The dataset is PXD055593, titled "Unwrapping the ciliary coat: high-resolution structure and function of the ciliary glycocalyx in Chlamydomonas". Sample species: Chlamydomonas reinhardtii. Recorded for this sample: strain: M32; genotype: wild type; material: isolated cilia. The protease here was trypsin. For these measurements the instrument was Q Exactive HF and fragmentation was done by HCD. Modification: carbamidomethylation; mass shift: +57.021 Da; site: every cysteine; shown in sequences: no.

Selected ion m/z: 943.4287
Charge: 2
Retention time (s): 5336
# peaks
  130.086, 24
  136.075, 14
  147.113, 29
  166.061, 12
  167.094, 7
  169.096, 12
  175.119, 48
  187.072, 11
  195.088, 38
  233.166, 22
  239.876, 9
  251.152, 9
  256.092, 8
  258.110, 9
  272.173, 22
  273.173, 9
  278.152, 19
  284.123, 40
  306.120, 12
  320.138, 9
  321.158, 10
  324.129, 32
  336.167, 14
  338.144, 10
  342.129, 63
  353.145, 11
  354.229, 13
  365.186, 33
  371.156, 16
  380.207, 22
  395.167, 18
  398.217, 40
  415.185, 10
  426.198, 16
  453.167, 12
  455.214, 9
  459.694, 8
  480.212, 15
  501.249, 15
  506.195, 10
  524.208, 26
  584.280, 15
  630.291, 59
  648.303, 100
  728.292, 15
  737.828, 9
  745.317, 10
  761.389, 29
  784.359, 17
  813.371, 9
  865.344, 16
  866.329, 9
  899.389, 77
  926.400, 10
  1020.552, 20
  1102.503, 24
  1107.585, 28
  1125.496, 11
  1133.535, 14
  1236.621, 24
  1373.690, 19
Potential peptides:
1) FLHGEAEPEDLPADSMK (90%)
Mods: none; Molecular formula: C82H124N20O29S; Mass error: -7.2 ppm; Intensity explained: 52%; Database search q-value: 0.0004; Measured neutral mass: 1884.843 Da
Assignments:
130.09  y1-NH3
147.11  y1
233.17  a2
258.11  internal GEA
278.15  y2
284.12  internal PAD
306.12  internal HGE-H2O
324.13  internal HGE
342.13  internal PED
365.19  y3
371.16  internal PADS
380.21  b3-H2O
395.17  internal HGEA
398.22  b3
455.21  internal PEDL
480.21  y4
584.28  b5
630.29  y6-H2O
648.30  y6
761.39  y7
784.36  b7
813.37  y15++
1102.50  y10
1125.50  b10